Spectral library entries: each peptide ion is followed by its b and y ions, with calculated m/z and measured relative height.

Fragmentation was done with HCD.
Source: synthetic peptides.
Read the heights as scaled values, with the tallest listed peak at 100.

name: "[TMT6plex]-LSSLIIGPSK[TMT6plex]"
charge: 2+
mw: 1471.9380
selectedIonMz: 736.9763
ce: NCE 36
msms:
  343.254: 26  # b1
  376.276: 15  # y1
  430.286: 15  # b2
  517.318: 25  # b3
  560.361: 40  # y3
  617.382: 100  # y4
  630.402: 58  # b4
  730.466: 66  # y5
  743.486: 75  # b5
  843.550: 25  # y6
  856.570: 41  # b6
  913.592: 18  # b7
  956.634: 9  # y7
  1043.666: 8  # y8
  1097.677: 2  # b9
  1130.698: 21  # y9

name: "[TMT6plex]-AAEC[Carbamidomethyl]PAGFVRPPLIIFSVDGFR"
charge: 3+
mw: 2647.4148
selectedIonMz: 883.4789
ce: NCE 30
msms:
  175.119: 15  # y1
  301.207: 14  # b1
  372.244: 8  # b2
  379.209: 99  # y3
  494.236: 2  # y4
  501.287: 14  # b3
  644.837: 52  # b10 2+
  661.318: 18  # b4
  680.885: 15  # y12 2+
  798.432: 6  # b13 2+
  827.405: 3  # y7
  829.408: 5  # b6
  854.974: 14  # b14 2+
  886.429: 11  # b7
  911.516: 15  # b15 2+
  940.489: 4  # y8
  985.050: 6  # b16 2+
  994.559: 17  # y18 2+
  1028.566: 10  # b17 2+
  1033.497: 10  # b8
  1074.575: 18  # y19 2+
  1132.566: 5  # b9
  1135.614: 100  # b19 2+
  1139.096: 10  # y20 2+
  1164.125: 11  # b20 2+
  1174.615: 15  # y21 2+
  1237.659: 12  # b21 2+
  1263.710: 8  # y11
  1360.762: 44  # y12

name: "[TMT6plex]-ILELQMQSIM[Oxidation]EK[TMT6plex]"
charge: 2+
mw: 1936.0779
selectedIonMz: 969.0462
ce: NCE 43
msms:
  343.254: 100  # b1
  376.276: 44  # y1
  456.338: 50  # b2
  505.318: 18  # y2
  585.381: 80  # b3
  652.354: 1  # y3
  698.465: 23  # b4
  826.524: 24  # b5
  957.564: 5  # b6
  1085.623: 3  # b7
  1172.655: 1  # b8

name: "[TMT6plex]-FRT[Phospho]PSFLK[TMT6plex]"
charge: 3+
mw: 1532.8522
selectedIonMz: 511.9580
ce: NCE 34
msms:
  267.173: 8  # b2 2+
  357.681: 100  # b3 2+
  376.276: 20  # y1
  410.760: 7  # y5 2+
  449.723: 1  # b5 2+
  489.360: 21  # y2
  579.799: 2  # b7 2+
  636.428: 15  # y3
  723.460: 5  # y4
  820.513: 44  # y5

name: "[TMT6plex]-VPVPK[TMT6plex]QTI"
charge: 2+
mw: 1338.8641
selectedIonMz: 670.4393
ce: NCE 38
msms:
  233.150: 2  # y2
  329.239: 100  # b1
  408.263: 5  # y5 2+
  426.291: 6  # b2
  490.339: 4  # b5 2+
  506.324: 2  # y7 2+
  525.360: 17  # b3
  554.368: 5  # b6 2+
  604.892: 7  # b7 2+
  718.466: 4  # y4
  815.519: 84  # y5
  914.587: 5  # y6
  1011.640: 74  # y7

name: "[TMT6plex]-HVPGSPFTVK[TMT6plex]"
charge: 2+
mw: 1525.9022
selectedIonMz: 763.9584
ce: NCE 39
msms:
  367.229: 100  # b1
  376.276: 28  # y1
  466.298: 58  # b2
  475.344: 10  # y2
  531.313: 1  # y8 2+
  576.392: 12  # y3
  620.372: 2  # b4
  707.404: 4  # b5
  723.460: 2  # y4
  820.513: 22  # y5
  907.545: 5  # y6
  964.567: 5  # y7
  1061.619: 55  # y8
  1160.688: 8  # y9

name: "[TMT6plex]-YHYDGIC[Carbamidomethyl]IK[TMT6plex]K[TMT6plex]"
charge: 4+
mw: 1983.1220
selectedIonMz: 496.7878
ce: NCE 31
msms:
  265.650: 15  # b2 2+
  336.221: 3  # y4 3+
  347.182: 6  # b3 2+
  367.270: 15  # y2 2+
  376.276: 14  # y1
  393.234: 12  # b1
  404.695: 44  # b4 2+
  423.812: 20  # y3 2+
  433.206: 35  # b5 2+
  485.620: 2  # y8 3+
  503.828: 100  # y4 2+
  530.292: 53  # b2
  531.306: 15  # y9 3+
  560.370: 8  # y5 2+
  569.763: 3  # b7 2+
  588.881: 63  # y6 2+
  646.394: 54  # y7 2+
  693.356: 2  # b3
  727.926: 14  # y8 2+
  808.383: 3  # b4
  865.404: 9  # b5
  978.488: 3  # b6

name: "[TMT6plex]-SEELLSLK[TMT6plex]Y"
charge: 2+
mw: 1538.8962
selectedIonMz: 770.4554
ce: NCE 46
msms:
  317.202: 20  # b1
  446.245: 39  # b2
  539.339: 15  # y2
  575.287: 100  # b3
  652.423: 6  # y3
  688.371: 46  # b4
  739.455: 9  # y4
  801.456: 20  # b5
  852.539: 3  # y5
  888.488: 12  # b6
  965.623: 1  # y6

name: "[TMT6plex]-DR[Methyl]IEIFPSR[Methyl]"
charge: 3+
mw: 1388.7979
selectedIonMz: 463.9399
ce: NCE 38
msms:
  187.113: 13  # y3 2+
  189.135: 84  # y1
  258.161: 30  # b2 2+
  260.648: 5  # y4 2+
  276.167: 10  # y2
  314.703: 3  # b3 2+
  345.197: 23  # b1
  373.219: 100  # y3
  379.224: 81  # b4 2+
  435.766: 39  # b5 2+
  509.300: 63  # b6 2+
  520.288: 66  # y4
  523.311: 31  # y8 2+
  557.827: 8  # b7 2+
  601.343: 17  # b8 2+
  633.372: 42  # y5
  757.441: 10  # b4
  762.414: 23  # y6
  870.525: 7  # b5
  875.499: 11  # y7
  1017.593: 9  # b6

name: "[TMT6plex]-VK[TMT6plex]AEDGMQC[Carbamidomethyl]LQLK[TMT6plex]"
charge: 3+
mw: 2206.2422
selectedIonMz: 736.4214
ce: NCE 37
msms:
  329.239: 20  # b1
  376.276: 100  # y1
  443.792: 11  # b4 2+
  489.360: 48  # y2
  501.305: 80  # b5 2+
  529.816: 29  # b6 2+
  595.336: 24  # b7 2+
  617.418: 41  # y3
  659.365: 42  # b8 2+
  686.497: 6  # b2
  730.502: 20  # y4
  739.381: 21  # b9 2+
  795.923: 9  # b10 2+
  859.952: 8  # b11 2+
  890.533: 17  # y5
  1001.603: 18  # b5
  1189.665: 15  # b7
  1206.654: 11  # y8
  1317.724: 23  # b8

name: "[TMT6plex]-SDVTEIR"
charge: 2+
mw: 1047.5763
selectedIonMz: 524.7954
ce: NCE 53
msms:
  175.119: 68  # y1
  288.203: 20  # y2
  317.202: 11  # b1
  417.246: 2  # y3
  432.229: 100  # b2
  531.298: 17  # b3
  617.362: 4  # y5
  632.345: 5  # b4
  761.388: 1  # b5